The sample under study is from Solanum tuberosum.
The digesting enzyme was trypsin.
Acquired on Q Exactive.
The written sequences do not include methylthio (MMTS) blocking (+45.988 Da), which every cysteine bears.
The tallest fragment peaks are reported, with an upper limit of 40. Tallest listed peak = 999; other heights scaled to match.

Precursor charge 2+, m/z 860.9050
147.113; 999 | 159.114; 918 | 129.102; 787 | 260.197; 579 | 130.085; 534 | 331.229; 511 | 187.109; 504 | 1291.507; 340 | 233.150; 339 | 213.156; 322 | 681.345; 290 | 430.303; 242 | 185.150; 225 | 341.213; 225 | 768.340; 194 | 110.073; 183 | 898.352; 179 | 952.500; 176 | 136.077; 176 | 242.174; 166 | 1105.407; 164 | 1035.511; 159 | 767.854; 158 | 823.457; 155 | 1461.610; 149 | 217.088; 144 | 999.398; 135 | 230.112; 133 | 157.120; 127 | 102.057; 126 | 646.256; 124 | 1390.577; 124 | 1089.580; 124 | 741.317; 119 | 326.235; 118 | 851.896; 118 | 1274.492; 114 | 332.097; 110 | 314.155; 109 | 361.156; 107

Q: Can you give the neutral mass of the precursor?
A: 1719.795 Da; that is (m/z − 1.00728) times 2.

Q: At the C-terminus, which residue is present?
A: Lysine (K)

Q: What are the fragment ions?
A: {"immonium H": 110.073, "y(1)-H2O": 129.102, "y(1)-NH3": 130.085, "immonium Y": 136.077, "y(1)": 147.113, "a(2)": 159.114, "b(2)": 187.109, "y(2)": 260.197, "y(4)": 430.303, "b(11)^2+": 646.256, "y(13)^2+": 767.854, "y(7)": 823.457, "precursor-H2O^2+": 851.896, "b(8)": 898.352, "y(8)": 952.500, "b(9)": 999.398, "b(11)-NH3": 1274.492, "b(11)": 1291.507, "b(12)": 1390.577, "b(13)": 1461.610}

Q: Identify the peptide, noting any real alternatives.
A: SVSEDNHETYEVALK
Confidence in the match: 99%

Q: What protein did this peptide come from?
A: Probable inactive patatin-3-Kuras 1 (pat3-k1, Q3YJS9), residues 341 to 355; the same sequence is also encoded elsewhere (other genes: 13).

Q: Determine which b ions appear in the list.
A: b2, b8, b9, b11, b12 and b13.

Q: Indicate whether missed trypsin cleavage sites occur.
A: No.